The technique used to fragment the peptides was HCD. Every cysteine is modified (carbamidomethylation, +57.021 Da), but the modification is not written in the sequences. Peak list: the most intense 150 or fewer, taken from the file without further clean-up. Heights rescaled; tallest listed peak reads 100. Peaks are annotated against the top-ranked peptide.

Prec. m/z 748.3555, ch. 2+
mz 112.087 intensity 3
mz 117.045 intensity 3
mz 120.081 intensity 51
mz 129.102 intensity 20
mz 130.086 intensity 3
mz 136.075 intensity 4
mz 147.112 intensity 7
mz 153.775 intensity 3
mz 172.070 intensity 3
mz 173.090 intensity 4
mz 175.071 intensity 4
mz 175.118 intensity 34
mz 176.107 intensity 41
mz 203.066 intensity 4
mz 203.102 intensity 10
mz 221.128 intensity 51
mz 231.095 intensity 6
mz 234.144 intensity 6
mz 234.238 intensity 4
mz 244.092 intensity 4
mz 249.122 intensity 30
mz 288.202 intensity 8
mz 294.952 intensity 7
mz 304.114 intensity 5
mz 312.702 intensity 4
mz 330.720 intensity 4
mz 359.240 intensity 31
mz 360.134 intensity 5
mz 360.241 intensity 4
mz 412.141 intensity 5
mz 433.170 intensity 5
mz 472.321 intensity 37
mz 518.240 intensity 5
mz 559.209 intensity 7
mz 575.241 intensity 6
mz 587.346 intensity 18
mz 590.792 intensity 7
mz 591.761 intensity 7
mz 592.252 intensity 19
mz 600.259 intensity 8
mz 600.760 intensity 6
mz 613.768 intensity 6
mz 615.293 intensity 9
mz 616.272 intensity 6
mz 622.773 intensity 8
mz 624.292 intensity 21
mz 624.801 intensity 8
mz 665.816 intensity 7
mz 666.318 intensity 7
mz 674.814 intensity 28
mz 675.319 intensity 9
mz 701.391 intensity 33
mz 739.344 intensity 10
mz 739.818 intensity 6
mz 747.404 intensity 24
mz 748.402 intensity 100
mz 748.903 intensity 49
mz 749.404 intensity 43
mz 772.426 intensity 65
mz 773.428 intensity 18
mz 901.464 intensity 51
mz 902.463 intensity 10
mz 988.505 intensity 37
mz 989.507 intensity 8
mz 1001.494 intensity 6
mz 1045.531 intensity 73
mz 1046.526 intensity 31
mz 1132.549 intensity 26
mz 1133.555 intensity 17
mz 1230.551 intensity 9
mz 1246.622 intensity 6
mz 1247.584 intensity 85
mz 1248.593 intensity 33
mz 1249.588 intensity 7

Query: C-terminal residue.
R (arginine).

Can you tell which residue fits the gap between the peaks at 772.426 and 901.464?
The gap comes to 129.038. The residue that fits is glutamate (E), residue mass 129.043.

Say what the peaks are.
175.118: y1
288.202: y2
359.240: y3
472.321: y4
587.346: y5
701.391: y6
772.426: y7
901.464: y8
988.505: y9
1045.531: y10
1132.549: y11
1247.584: y12
624.292: y12²⁺
674.814: y13²⁺
249.122: b2
1230.551: y12-NH3
615.293: y12-H2O²⁺
665.816: y13-H2O²⁺
433.170: b4-H2O
221.128: a2
739.344: precursor-H2O²⁺
175.071: int N(+0.98)S-CO
203.066: int N(+0.98)S
304.114: int TN(+0.98)S
112.087: imm(R-NH3)
120.081: imm(F)
360.241: y3 13C
666.318: y13-H2O²⁺ 13C
675.319: y13²⁺ 13C
773.428: y7 13C
902.463: y8 13C
989.507: y9 13C
1046.526: y10 13C
1133.555: y11 13C
1248.593: y12 13C
1249.588: y12 13C2

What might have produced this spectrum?
FTN(+0.98)SGSEANDLALR
Chance of being right: 0.99
Competing matches: none found

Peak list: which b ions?
b2.

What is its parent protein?
Ethanolamine-phosphate phospho-lyase (ETNPPL, Q8TBG4), residues 108 to 121.